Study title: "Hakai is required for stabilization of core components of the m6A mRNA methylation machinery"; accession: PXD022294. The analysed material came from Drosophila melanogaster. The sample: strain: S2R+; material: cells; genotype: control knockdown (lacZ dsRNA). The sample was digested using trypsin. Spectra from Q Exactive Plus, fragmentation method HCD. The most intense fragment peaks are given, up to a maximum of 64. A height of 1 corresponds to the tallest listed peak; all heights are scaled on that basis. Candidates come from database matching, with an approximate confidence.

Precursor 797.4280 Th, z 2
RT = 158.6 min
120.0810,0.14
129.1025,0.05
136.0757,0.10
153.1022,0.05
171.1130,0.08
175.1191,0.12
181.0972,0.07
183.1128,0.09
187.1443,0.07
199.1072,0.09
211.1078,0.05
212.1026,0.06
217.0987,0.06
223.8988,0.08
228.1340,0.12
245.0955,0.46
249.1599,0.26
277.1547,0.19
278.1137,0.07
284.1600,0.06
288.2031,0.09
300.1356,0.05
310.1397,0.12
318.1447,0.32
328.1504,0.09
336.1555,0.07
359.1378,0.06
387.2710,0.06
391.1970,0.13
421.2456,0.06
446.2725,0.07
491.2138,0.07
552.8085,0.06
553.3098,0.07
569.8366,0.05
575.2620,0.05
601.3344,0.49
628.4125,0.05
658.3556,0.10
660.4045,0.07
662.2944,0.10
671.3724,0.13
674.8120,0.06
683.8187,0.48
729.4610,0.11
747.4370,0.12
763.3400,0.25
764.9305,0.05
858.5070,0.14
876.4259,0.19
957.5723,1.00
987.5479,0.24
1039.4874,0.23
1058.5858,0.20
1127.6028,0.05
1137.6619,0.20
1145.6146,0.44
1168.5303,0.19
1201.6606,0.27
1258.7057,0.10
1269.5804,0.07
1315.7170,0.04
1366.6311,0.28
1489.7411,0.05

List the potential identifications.
FSTLSAEETQLVLR - 99%

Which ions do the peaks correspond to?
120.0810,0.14 imm F
129.1025,0.05 n/a
136.0757,0.10 n/a
153.1022,0.05 n/a
171.1130,0.08 n/a
175.1191,0.12 y1
181.0972,0.07 n/a
183.1128,0.09 n/a
187.1443,0.07 n/a
199.1072,0.09 n/a
211.1078,0.05 n/a
212.1026,0.06 n/a
217.0987,0.06 b2-H2O
223.8988,0.08 n/a
228.1340,0.12 n/a
245.0955,0.46 n/a
249.1599,0.26 n/a
277.1547,0.19 n/a
278.1137,0.07 n/a
284.1600,0.06 n/a
288.2031,0.09 y2
300.1356,0.05 n/a
310.1397,0.12 n/a
318.1447,0.32 b3-H2O
328.1504,0.09 n/a
336.1555,0.07 b3
359.1378,0.06 n/a
387.2710,0.06 y3
391.1970,0.13 n/a
421.2456,0.06 y7-NH3^2+
446.2725,0.07 n/a
491.2138,0.07 n/a
552.8085,0.06 n/a
553.3098,0.07 n/a
569.8366,0.05 n/a
575.2620,0.05 n/a
601.3344,0.49 n/a
628.4125,0.05 y5
658.3556,0.10 n/a
660.4045,0.07 n/a
662.2944,0.10 n/a
671.3724,0.13 y12-H2O^2+
674.8120,0.06 n/a
683.8187,0.48 n/a
729.4610,0.11 y6
747.4370,0.12 n/a
763.3400,0.25 n/a
764.9305,0.05 n/a
858.5070,0.14 y7
876.4259,0.19 n/a
957.5723,1.00 n/a
987.5479,0.24 y8
1039.4874,0.23 n/a
1058.5858,0.20 y9
1127.6028,0.05 y10-H2O
1137.6619,0.20 n/a
1145.6146,0.44 y10
1168.5303,0.19 n/a
1201.6606,0.27 n/a
1258.7057,0.10 y11
1269.5804,0.07 n/a
1315.7170,0.04 n/a
1366.6311,0.28 n/a
1489.7411,0.05 n/a
Apparently also in the isolation window: LNPTEYLTSTAC[Nethylmaleimide]R [z=2] - b2 228.1340, y4 575.2620, y5 662.2944, y6 763.3400, y7 876.4259, y8 1039.4874, y9 1168.5303, y10 1269.5804, y11 1366.6311